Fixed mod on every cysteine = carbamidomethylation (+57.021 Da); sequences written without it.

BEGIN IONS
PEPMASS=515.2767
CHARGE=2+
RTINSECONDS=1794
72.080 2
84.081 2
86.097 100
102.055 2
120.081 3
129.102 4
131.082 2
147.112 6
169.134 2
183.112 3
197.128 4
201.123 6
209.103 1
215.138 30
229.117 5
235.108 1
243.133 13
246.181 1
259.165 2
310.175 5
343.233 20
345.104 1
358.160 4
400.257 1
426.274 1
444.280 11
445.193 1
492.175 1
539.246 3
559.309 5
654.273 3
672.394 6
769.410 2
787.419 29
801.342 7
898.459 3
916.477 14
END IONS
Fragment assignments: 147.112 y1, 246.181 y2, 343.233 y3, 444.280 y4, 559.309 y5, 672.394 y6, 787.419 y7, 243.133 b2, 358.160 b3, 129.102 y1-H2O, 426.274 y4-H2O, 769.410 y7-H2O, 215.138 a2, 169.134 internal PV-CO, 197.128 internal PV, 201.123 internal DL-CO, 229.117 internal DL, 445.193 internal DLDT, 72.080 imm(V), 84.081 imm(K-NH3), 86.097 imm(L/I), 102.055 imm(E)
First choice: IEDLDTPVK
Estimated confidence: secure
Elemental formula: C45H76N10O17
Monoisotopic mass: 1028.5390 Da
Intensity explained: 83%
Protein: Elongation factor 3 (SMACR_03040, A0A8S8ZNZ7)
Location: 44-52
Precursor neutral mass: 1028.539 Da

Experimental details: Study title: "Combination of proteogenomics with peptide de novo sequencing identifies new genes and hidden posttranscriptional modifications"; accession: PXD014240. Organism: Sordaria macrospora. Protease: trypsin.